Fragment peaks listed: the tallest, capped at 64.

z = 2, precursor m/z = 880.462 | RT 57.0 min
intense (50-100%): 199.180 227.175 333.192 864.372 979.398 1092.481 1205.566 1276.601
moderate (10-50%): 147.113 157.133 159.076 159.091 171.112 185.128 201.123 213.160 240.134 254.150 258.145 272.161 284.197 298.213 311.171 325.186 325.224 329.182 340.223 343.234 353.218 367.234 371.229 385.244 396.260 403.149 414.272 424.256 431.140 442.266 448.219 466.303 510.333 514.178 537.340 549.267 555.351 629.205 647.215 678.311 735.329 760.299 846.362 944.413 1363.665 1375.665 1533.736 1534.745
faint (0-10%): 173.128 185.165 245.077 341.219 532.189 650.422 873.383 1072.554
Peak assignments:
- y1, 147.113
- y2, 333.192
- y3, 448.219
- y4, 549.267
- y5, 678.311
- y6, 735.329
- y7, 864.372
- y8, 979.398
- y9, 1092.481
- y10, 1205.566
- y11, 1276.601
- y12, 1375.665
- y14, 1533.736
- b2, 227.175
- b3, 284.197
- b4, 385.244
- b6, 555.351
- y7-H2O, 846.362
- b4-H2O, 367.234
- b5-H2O, 466.303
- b6-H2O, 537.340
- b7-H2O, 650.422
- a2, 199.180
- internal AL-CO, 157.133
- internal GT, 159.076
- internal LG, 171.112
- internal TV-CO, 173.128
- internal AL, 185.128
- internal TV, 201.123
- internal GTV-H2O, 240.134
- internal DE, 245.077
- internal LGT-H2O, 254.150
- internal GTV, 258.145
- internal LGT, 272.161
- internal ALI, 298.213
- internal GTVA, 329.182
- internal LGTV, 371.229
- internal DEGE, 431.140
- W immonium, 159.091
- y14 isotope, 1534.745
Shortlist: {"ILGTVALIDEGETDWK": "99%"}
Modifications: none; Calculated mass: 1758.9040 Da; Share of listed intensity explained: 79%; Backbone bonds with an ion: 14 of 15; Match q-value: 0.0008; Observed mass: 1758.909 Da; Residues the ladder does not order: none

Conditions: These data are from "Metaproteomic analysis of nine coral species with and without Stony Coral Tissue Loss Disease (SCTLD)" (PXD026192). Conditions of this sample: organism: Dichocoenia stokesii; material: coral nubbin (tissue with skeleton). Proteolysis was carried out with trypsin. The data come from Orbitrap Fusion Lumos.